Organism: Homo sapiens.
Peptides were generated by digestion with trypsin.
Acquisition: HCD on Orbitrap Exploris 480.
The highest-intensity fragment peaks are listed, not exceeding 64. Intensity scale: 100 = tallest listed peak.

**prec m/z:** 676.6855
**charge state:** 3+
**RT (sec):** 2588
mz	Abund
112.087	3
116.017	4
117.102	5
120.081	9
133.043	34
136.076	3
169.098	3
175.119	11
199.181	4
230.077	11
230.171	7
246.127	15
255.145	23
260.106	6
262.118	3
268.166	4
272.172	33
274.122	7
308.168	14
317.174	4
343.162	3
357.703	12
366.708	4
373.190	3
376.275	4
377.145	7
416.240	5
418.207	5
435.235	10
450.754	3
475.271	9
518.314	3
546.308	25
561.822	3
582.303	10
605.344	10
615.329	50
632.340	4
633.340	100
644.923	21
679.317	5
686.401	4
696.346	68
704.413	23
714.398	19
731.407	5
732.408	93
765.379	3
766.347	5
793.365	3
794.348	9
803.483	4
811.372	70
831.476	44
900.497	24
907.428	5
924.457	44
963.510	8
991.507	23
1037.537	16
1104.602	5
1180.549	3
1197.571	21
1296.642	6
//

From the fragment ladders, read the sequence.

The 3+ precursor ion, m/z 676.6855, has neutral mass 2027.035 Da.

y series, C-terminal residue first, counted from water plus a proton (19.018):
y1 175.119: +156.101 = R
y2 272.172: +97.053 = P
y3 435.235: +163.063 = Y
y4 582.303: +147.068 = F
y5 696.346: +114.043 = N
y6 811.372: +115.026 = a mass that would fit D
y7 924.457: +113.085 = L/I
y8 1037.537: +113.080 = L/I
y9 1197.571: +160.034 = C(+57.02)
y10 1296.642: +99.071 = V
Last y ion to MH+: 731.40 = an open gap

The b-ion series, read from the N-terminus, with a start of 1.007 (one proton):
b(n) 475.271: +474.264 = tentatively M + N, after taking off the terminal +229.16, order unknown
b(n) 546.308: +71.037 = A
b(n) 633.340: +87.032 = S
b(n) 732.408: +99.068 = V
b(n) 831.476: +99.068 = V
b(n) 991.507: +160.031 = C(+57.02)

Combined: {474.264}ASVVC[Carbamidomethyl]LL{115.026}NFYPR. These steps give only the mass of each gap. L stands for leucine or isoleucine, which have the same mass.

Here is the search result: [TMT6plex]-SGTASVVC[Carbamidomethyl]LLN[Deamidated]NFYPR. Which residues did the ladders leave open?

[TMT6plex]-SGT accounts for the 474.264 gap (calc. 474.264).
N[Deamidated] accounts for the 115.026 gap (calc. 115.027).
Calculated mass 2027.035 Da; observed 2027.035 Da.

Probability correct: 99%
Assigned peaks:
175.12: y1
272.17: y2
435.24: y3
582.30: y4
696.35: y5
811.37: y6
924.46: y7
1037.54: y8
1197.57: y9
1296.64: y10
475.27: b3
546.31: b4
633.34: b5
732.41: b6
831.48: b7
991.51: b8
255.15: y2-NH3
418.21: y3-NH3
679.32: y5-NH3
794.35: y6-NH3
907.43: y7-NH3
1180.55: y9-NH3
615.33: b5-H2O
714.40: b6-H2O
518.31: a4
605.34: a5
704.41: a6
803.48: a7
963.51: a8
230.08: internal N[Deamidated]N
246.13: internal C[Carbamidomethyl]L-CO
260.11: internal VC[Carbamidomethyl]
262.12: internal NF
274.12: internal C[Carbamidomethyl]L
343.16: internal LN[Deamidated]N
373.19: internal VC[Carbamidomethyl]L
377.15: internal N[Deamidated]NF
112.09: immonium R-NH3
120.08: immonium F
133.04: immonium C(cam)
136.08: immonium Y
230.17: intact tag